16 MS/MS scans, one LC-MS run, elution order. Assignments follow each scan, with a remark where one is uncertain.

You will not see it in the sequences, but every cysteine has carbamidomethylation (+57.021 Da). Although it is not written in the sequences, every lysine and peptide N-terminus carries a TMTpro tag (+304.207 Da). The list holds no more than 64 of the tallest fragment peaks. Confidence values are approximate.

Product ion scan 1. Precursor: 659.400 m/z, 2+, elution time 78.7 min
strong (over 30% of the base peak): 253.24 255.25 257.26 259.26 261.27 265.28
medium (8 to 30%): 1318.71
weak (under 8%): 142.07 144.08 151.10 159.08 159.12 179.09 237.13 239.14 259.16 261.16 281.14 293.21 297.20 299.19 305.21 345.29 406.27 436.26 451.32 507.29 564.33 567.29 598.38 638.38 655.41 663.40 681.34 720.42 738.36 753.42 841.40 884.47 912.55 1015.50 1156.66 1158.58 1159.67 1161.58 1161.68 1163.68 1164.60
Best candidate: TGTVGFK (probable)
From protein: Ras-related protein Rab-34 (Rab34, G3IGH9)
Position in protein: 45-51
Matched peaks:
- y1, 451.32
- y2, 598.38
- y3, 655.41
- y6, 912.55
- b3, 564.33
- b4, 663.40
- b5, 720.42
- y3-NH3, 638.38
- intact tag, 305.21

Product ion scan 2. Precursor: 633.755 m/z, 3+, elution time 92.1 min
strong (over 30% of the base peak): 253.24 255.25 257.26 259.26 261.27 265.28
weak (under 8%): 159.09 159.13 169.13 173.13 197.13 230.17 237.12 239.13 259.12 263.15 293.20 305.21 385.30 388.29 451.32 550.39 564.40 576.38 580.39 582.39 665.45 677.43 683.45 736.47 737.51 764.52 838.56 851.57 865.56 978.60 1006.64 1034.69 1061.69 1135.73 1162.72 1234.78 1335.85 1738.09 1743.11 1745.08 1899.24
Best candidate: KTPVTVTLK (probable)
Matched peaks:
- y1, 451.32
- y2, 564.40
- y3, 665.45
- y4, 764.52
- y5, 865.56
- y7, 1061.69
- y8, 1162.72
- b1, 737.51
- b2, 838.56
- b4, 1034.69
- b5, 1135.73
- b7, 1335.85
- parent, 1899.24
- intact tag, 305.21

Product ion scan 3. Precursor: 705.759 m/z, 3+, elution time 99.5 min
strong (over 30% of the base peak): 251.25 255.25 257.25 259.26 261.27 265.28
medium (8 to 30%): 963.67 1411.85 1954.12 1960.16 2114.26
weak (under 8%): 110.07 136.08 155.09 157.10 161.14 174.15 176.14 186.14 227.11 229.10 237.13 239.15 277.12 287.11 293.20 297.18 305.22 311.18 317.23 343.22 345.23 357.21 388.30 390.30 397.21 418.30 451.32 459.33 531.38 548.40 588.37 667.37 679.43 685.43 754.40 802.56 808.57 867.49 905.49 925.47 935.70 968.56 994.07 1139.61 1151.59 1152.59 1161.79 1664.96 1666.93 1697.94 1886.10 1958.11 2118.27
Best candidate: LLKPECSLDK (probable)
Matched peaks:
- y1, 451.32
- y3, 679.43
- y7, 1152.59
- b1, 418.30
- b2, 531.38
- b3, 963.67
- b9, 1664.96
- a1, 390.30
- a3, 935.70
Likely interfering peptide: SQFSLTNGMYPHK, charge 3, m/z 706.71; its peaks: y2 588.37, b3 667.37, y3 685.43, b4 754.40, b5 867.49

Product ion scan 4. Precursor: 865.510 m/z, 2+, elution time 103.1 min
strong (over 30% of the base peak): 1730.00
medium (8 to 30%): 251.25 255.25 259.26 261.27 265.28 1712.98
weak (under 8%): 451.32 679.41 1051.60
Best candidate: NLFSSNGGVVK (uncertain)
Matched peaks:
- y1, 451.32
- y8, 1051.60
- b3, 679.41
- parent, 1730.00

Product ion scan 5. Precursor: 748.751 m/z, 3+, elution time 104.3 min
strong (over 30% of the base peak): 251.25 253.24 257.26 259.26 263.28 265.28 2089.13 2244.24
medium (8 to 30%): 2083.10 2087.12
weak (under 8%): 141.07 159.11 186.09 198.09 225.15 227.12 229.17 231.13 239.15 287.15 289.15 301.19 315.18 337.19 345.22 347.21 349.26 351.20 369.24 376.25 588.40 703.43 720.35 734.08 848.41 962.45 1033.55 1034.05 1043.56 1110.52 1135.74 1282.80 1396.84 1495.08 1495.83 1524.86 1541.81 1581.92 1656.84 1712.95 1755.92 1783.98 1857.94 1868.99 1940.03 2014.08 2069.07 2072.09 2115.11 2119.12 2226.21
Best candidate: ALVDKFNQGMANTAR (probable)
Matched peaks:
- y3, 347.21
- y7, 720.35
- y8, 848.41
- y9, 962.45
- y11, 1541.81
- y12, 1656.84
- y13, 1755.92
- y14, 1868.99
- b1, 376.25
- b3, 588.40
- b4, 703.43
- b5, 1135.74
- b6, 1282.80
- b7, 1396.84
- b9, 1581.92
- b10, 1712.95
- b11, 1783.98
- parent, 2244.24

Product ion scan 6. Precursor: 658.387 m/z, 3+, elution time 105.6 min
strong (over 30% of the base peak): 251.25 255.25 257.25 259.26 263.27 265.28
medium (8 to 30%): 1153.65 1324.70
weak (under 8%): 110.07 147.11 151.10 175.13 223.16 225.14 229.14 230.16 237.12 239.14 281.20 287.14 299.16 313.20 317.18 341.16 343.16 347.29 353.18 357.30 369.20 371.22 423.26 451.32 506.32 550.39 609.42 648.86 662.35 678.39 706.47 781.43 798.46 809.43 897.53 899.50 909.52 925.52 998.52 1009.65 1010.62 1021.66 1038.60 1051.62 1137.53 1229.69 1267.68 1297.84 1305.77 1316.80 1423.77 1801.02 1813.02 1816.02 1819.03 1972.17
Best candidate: RFSMVIDNGVVK (probable)
From protein: Peroxiredoxin-5 (Prdx5, G3I887)
Position in protein: 179-190
Matched peaks:
- y1, 451.32
- y2, 550.39
- y4, 706.47
- b5, 925.52
- b6, 1038.60
- b7, 1153.65
- b8, 1267.68
- b9, 1324.70
- b10, 1423.77
- b3-NH3, 678.39
- b4-NH3, 809.43
- a5, 897.53
- a6, 1010.62

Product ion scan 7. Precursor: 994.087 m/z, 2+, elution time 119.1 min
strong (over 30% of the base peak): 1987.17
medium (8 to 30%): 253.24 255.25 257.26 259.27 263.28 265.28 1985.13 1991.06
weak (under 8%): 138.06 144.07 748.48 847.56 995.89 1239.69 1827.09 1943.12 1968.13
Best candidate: VYNASSTIVPSLK (uncertain)
Matched peaks:
- y4, 748.48
- y5, 847.56
- b9, 1239.69
- parent, 1987.17

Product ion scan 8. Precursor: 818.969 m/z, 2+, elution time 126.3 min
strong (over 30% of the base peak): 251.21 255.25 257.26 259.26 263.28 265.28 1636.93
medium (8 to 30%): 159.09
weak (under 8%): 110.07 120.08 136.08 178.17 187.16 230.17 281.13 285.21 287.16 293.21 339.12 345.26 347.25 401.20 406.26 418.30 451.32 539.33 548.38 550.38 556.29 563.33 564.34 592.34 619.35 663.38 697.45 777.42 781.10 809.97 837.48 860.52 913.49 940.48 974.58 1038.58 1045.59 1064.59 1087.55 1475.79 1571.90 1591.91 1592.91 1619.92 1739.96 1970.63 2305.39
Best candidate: TWANYFVK (probable)
From protein: Glucosylceramidase (Gba, G3HC47)
Position in protein: 227-234
Matched peaks:
- y1, 451.32
- y2, 550.38
- y3, 697.45
- y4, 860.52
- y5, 974.58
- y6, 1045.59
- b1, 406.26
- b2, 592.34
- b3, 663.38
- b4, 777.42
- b5, 940.48
- b6, 1087.55
- a2, 564.34
- parent-H2O^2+, 809.97
- parent, 1636.93
- Imm-F, 120.08
- Imm-Y, 136.08
- Imm-W, 159.09

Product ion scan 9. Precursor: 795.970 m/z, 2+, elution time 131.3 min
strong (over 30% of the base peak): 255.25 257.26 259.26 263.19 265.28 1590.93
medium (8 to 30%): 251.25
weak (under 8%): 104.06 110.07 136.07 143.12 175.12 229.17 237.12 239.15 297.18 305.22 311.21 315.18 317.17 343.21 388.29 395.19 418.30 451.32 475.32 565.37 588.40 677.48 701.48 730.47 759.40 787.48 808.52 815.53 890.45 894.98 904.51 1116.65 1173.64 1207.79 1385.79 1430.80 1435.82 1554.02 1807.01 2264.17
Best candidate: LGLLMGTGAQGLR (probable)
Matched peaks:
- y1, 175.12
- y8, 759.40
- y9, 890.45
- y12, 1173.64
- b1, 418.30
- b2, 475.32
- b3, 588.40
- b4, 701.48
- parent, 1590.93
- Imm-M, 104.06

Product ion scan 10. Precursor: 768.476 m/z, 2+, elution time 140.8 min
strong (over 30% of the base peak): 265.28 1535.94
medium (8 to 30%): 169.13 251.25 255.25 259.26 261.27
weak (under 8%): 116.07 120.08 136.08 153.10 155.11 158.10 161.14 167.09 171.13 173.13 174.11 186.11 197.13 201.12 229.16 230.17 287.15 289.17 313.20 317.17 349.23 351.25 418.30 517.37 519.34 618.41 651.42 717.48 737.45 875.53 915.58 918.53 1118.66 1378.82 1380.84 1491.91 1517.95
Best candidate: LTVPVTVVFTR (probable)
Matched peaks:
- y8, 918.53
- y10, 1118.66
- b1, 418.30
- b2, 519.34
- b3, 618.41
- b6, 915.58
- parent, 1535.94
- Imm-F, 120.08

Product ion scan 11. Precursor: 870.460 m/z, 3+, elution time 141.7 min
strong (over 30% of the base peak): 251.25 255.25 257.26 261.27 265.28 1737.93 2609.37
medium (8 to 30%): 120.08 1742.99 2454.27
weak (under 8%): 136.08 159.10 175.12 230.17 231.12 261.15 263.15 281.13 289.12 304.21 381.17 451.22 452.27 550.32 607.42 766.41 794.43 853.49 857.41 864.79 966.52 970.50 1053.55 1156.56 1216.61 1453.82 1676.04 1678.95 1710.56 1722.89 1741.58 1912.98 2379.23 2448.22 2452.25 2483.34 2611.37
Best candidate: SGTFCLADTCLLLMDKR (probable)
Matched peaks:
- y1, 175.12
- y2, 607.42
- y2^2+, 304.21
- y4, 853.49
- y9, 1453.82
- y13, 1912.98
- b3, 550.32
- b5, 857.41
- b6, 970.50
- b8, 1156.56
- parent-NH3^3+, 864.79
- parent, 2609.37
- Imm-F, 120.08

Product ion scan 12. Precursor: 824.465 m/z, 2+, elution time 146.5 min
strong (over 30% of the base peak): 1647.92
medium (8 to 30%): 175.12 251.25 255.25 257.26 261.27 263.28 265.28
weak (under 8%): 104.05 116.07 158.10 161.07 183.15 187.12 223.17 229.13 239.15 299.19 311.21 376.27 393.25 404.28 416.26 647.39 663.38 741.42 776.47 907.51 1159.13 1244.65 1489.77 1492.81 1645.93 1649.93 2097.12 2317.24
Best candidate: VAGMLMPLDQLR (probable)
Matched peaks:
- y1, 175.12
- y3, 416.26
- y6, 741.42
- y11, 1244.65
- b1, 404.28
- b4, 663.38
- b5, 776.47
- b6, 907.51
- y1-NH3, 158.10
- parent, 1647.92
- Imm-M, 104.05

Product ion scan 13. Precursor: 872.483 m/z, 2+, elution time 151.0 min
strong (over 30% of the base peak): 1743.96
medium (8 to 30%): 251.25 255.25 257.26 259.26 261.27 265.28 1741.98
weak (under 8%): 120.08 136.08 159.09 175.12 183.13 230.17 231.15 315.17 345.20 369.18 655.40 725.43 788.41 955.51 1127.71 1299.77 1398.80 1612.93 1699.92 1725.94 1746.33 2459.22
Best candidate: SYVAMVTTALIDR (probable)
From protein: CLIP-associating protein 2 isoform X12 (Clasp2, A0A9J7GUV6)
Position in protein: 87-99
Matched peaks:
- y1, 175.12
- b4, 725.43
- b6, 955.51
- parent, 1743.96
- Imm-Y, 136.08

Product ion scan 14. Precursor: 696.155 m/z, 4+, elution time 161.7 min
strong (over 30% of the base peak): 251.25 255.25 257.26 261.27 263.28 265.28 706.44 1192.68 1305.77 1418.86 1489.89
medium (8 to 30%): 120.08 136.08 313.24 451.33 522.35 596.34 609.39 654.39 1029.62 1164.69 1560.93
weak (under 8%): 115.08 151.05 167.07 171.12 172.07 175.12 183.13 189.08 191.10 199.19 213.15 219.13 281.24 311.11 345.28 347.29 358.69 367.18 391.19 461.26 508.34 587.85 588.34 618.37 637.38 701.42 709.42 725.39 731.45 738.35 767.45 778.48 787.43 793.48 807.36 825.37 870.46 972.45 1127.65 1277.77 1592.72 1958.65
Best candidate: VGAVFGGSRGIGRAVAQLMAQK (uncertain); else QYAEVLSRIFKNSEGK (outside chance)
The fragments do not clearly separate these candidates.
Matched peaks under the best match:
- y1, 451.33
- b5, 778.48
- b10, 1192.68
- b11, 1305.77
- y8-NH3^2+, 588.34
- a10, 1164.69
- a11, 1277.77
- Imm-F, 120.08

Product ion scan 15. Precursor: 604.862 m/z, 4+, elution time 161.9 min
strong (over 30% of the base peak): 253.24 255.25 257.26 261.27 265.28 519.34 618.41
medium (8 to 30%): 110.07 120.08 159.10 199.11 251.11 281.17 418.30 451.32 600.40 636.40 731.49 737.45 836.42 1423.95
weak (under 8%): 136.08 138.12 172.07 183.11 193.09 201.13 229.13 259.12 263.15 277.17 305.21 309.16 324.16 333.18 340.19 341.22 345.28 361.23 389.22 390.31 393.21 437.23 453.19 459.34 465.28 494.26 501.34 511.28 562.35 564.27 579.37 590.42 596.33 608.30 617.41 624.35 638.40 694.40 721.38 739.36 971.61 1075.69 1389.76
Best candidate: LTVLPPELGNLDLTGQK (secure)
From protein: Ras suppressor protein 1 (Rsu1, G3HN65)
Position in protein: 192-208
Matched peaks:
- y1, 451.32
- y2, 579.37
- y3, 636.40
- y4, 737.45
- b1, 418.30
- b2, 519.34
- b3, 618.41
- b4, 731.49
- y2-NH3, 562.35
- b2-H2O, 501.34
- b3-H2O, 600.40
- a1, 390.31
- a3, 590.42
- internal-PPE, 324.16
- internal-PEL, 340.19
- internal-LPPE, 437.23
- internal-PPELG, 494.26
- internal-PPELGN, 608.30
- intact tag, 305.21

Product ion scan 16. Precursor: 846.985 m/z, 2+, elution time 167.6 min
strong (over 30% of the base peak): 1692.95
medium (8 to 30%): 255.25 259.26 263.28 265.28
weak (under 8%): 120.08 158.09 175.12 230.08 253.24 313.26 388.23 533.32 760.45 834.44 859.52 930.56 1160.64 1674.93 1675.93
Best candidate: LDNLVAIFDVNR (probable)
Matched peaks:
- y1, 175.12
- y3, 388.23
- y7, 834.44
- y10, 1160.64
- b2, 533.32
- b4, 760.45
- b5, 859.52
- b6, 930.56
- y1-NH3, 158.09
- parent, 1692.95
- Imm-F, 120.08

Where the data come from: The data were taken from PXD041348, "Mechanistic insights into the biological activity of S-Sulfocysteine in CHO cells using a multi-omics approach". Sample source (organism): Cricetulus griseus. The sample: run type: fraction series; strain: CHO-K1 GS; material: cells; extract: tryptic peptides, high pH reversed-phase fraction; fraction: fraction 4. Protease for the digest: trypsin. The instrument was timsTOF Pro.